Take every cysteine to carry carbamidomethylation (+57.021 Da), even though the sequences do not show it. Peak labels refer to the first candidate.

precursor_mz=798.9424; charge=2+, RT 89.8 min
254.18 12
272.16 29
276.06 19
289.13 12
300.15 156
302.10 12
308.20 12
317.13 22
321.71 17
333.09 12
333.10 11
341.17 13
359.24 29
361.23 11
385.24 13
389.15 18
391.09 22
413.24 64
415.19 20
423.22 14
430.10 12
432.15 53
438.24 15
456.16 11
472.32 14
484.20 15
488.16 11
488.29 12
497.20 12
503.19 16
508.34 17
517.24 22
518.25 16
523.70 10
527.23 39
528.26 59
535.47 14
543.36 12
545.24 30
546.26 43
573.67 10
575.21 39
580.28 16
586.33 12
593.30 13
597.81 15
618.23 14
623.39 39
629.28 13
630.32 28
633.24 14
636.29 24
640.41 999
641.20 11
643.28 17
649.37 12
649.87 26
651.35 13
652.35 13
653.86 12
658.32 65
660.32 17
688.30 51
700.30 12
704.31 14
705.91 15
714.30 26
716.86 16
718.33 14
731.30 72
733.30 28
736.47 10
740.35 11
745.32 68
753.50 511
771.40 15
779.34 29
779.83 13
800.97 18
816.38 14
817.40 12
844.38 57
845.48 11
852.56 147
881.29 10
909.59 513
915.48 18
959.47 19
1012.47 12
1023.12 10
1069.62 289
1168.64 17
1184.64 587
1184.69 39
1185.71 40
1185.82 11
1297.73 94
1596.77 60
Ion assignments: 272.16 is a3 | 276.06 is internal DC | 300.15 is b3 | 333.09 is internal DCG | 359.24 is y3 | 385.24 is a4 | 389.15 is internal IDC | 413.24 is b4 | 432.15 is internal DCGV | 472.32 is y4 | 528.26 is b5 | 543.36 is y5 | 623.39 is y6-NH3 | 640.41 is y6 | 649.37 is y12++ | 688.30 is b6 | 705.91 is y13++ | 736.47 is y7-NH3 | 745.32 is b7 | 753.50 is y7 | 844.38 is b8 | 852.56 is y8 | 909.59 is y9 | 1069.62 is y10 | 1184.64 is y11 | 1297.73 is y12
Assignment: DALIDCGVIPALLAR
Reliability: 0.99
PTMs: only the fixed ones
Precursor mass error: -0.2 ppm
Bond coverage: 11 of 14
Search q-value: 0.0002
Precursor neutral mass: 1595.870 Da
Order not fixed by the main ion series: D1-A2, L13-R15

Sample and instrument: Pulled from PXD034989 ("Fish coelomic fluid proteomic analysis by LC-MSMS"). Proteins were digested with trypsin. The measurements were made on timsTOF Pro.